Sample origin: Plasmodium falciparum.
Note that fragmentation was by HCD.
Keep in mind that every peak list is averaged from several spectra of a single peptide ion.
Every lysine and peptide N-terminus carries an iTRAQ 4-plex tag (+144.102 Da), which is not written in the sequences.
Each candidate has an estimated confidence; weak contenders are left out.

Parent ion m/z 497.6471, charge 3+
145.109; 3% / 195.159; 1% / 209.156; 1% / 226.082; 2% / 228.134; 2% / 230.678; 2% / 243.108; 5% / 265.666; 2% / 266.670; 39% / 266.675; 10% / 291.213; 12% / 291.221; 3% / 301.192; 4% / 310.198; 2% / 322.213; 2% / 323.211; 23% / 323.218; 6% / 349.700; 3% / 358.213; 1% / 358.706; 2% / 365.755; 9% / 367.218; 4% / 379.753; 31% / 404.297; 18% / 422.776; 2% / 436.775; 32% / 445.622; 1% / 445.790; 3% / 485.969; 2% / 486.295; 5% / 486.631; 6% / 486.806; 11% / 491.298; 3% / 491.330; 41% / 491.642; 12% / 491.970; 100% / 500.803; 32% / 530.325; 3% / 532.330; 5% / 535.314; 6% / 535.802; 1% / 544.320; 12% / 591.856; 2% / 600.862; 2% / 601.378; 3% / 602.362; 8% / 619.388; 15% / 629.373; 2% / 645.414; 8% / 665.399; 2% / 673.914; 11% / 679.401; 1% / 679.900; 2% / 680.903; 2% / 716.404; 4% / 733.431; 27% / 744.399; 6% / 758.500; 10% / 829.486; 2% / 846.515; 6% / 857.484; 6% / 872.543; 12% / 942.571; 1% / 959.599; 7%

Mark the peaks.
291.21: y1 | 404.30: y2 | 491.33: y3 | 619.39: y4 | 310.20: y4 2+ | 733.43: y5 | 367.22: y5 2+ | 846.52: y6 | 959.60: y7 | 209.16: b1 2+ | 532.33: b2 | 266.67: b2 2+ | 645.41: b3 | 323.21: b3 2+ | 758.50: b4 | 379.75: b4 2+ | 872.54: b5 | 436.78: b5 2+ | 500.80: b6 2+ | 544.32: b7 2+ | 600.86: b8 2+ | 601.38: y4-H2O | 602.36: y4-NH3 | 301.19: y4-H2O 2+ | 716.40: y5-NH3 | 358.21: y5-H2O 2+ | 358.71: y5-NH3 2+ | 829.49: y6-NH3 | 942.57: y7-NH3 | 535.31: b7-H2O 2+ | 535.80: b7-NH3 2+ | 591.86: b8-H2O 2+ | 491.64: prec-H2O 3+ | 491.97: prec-NH3 3+ | 228.13: internal LN | 243.11: internal NQ | 145.11: intact tag

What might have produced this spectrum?
KDILNQSLK [0.99]

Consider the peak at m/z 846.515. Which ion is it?
The peak at m/z 846.515 is assigned to y6, which represents the last 6 residues (LNQSLK), charge 1+.

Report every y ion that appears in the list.
y1, y2, y3, y4, y5, y6 and y7.

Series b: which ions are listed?
b1, b2, b3, b4, b5, b6, b7 and b8.